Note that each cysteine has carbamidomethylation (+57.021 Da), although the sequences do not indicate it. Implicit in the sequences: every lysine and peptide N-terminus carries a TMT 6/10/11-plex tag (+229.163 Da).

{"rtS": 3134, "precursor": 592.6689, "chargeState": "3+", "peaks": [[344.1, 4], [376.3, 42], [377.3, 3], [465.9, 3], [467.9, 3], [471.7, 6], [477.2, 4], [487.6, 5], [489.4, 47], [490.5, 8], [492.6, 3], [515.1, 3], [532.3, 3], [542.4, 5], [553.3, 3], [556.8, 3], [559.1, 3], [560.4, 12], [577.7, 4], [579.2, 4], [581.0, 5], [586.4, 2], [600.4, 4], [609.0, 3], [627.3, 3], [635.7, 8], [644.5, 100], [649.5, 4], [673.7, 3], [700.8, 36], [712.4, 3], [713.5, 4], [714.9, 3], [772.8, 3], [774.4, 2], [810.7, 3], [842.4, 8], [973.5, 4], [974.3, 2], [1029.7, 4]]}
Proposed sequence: QELLEMDQALK [near certain]
Mods: only the fixed ones
Calculated mass: 1774.9905 Da
Precursor mass error: -3.1 ppm
Matched intensity: 78%
Bond coverage: 7 of 10
Source protein: Coiled-coil domain-containing protein 18 (CCDC18, Q5T9S5)
Position in protein: 1004-1014
Peaks accounted for: 376.3 = y1; 489.4 = y2; 560.4 = y3; 467.9 = y6²⁺; 532.3 = y7²⁺; 600.4 = b3; 713.5 = b4; 842.4 = b5; 973.5 = b6; 609.0 = b8²⁺; 644.5 = b9²⁺; 700.8 = b10²⁺; 542.4 = y3-H2O; 635.7 = b9-H2O²⁺ or b9-NH3²⁺; 377.3 = y1 M+1; 490.5 = y2 M+1

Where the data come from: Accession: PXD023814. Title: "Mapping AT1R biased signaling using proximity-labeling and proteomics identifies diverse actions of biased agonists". Source organism: Homo sapiens. Recorded for this sample: material: cells (streptavidin-enriched proximity-labeled proteins); genotype: doxycycline-inducible AT1R-APEX overexpression; extract: biotin-streptavidin enrichment; method: TMT multiplexed labeling, Orbitrap. Peptides were produced with trypsin as the protease. Fragmentation method: CID. Fragment tolerance: 0.5 m/z.